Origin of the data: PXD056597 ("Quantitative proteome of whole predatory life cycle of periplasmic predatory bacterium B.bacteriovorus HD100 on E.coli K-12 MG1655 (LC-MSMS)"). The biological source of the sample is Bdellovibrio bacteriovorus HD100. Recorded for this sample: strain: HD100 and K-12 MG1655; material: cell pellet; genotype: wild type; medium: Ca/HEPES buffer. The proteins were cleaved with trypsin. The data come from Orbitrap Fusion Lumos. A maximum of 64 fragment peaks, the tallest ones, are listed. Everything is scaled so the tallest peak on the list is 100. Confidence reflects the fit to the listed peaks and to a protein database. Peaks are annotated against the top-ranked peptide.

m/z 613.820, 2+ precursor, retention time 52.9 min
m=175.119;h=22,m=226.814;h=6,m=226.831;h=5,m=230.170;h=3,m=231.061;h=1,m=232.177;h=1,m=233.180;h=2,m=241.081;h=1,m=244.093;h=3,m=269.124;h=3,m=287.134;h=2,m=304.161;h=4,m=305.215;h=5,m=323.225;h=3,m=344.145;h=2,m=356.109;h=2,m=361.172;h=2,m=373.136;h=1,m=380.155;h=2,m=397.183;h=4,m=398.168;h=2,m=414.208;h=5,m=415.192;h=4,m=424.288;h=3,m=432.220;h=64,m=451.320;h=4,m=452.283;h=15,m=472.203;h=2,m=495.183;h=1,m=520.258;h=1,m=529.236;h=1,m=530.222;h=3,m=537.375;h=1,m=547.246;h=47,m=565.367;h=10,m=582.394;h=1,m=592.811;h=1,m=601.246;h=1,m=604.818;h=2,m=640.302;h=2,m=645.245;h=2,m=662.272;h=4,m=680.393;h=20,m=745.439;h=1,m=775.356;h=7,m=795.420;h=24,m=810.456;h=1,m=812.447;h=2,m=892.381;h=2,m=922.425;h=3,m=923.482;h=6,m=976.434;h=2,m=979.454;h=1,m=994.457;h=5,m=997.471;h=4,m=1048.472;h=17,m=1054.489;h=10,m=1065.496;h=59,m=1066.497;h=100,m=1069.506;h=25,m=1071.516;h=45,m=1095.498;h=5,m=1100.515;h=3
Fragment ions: 432.220 is y3 | 547.246 is y4 | 795.420 is b4 | 175.119 is y1 | 680.393 is b3 | 452.283 is b1 | 565.367 is b2 | 775.356 is y6 | 923.482 is b5 | 414.208 is y3-H2O | 305.215 is tag ion | 304.161 is y2 | 662.272 is y5 | 415.192 is y3-NH3 | 530.222 is y4-NH3 | 424.288 is a1 | 244.093 is internal-DQ | 287.134 is y2-NH3 | 645.245 is y5-NH3 | 344.145 is internal-LDD | 604.818 is prec-H2O^2 | 472.203 is internal-LDDQ | 373.136 is internal-DQE | 529.236 is y4-H2O | 537.375 is a2 | 231.061 is internal-DD
Top hit: [+304.2071]-FLDDQER - 99%
Formula: C47[13C]7H84N12[15N]2O18 | Theoretical neutral mass: 1225.6264 Da | Cleavages seen: 6 of 6 | Protein: Nitrogen fixation specific regulatory protein NifA (nifA, Q6MRD2) | Position in protein: 168-174 | Protein's organism: Bdellovibrio bacteriovorus | Neutral mass: 1225.625 Da | Residues the ladder does not order: none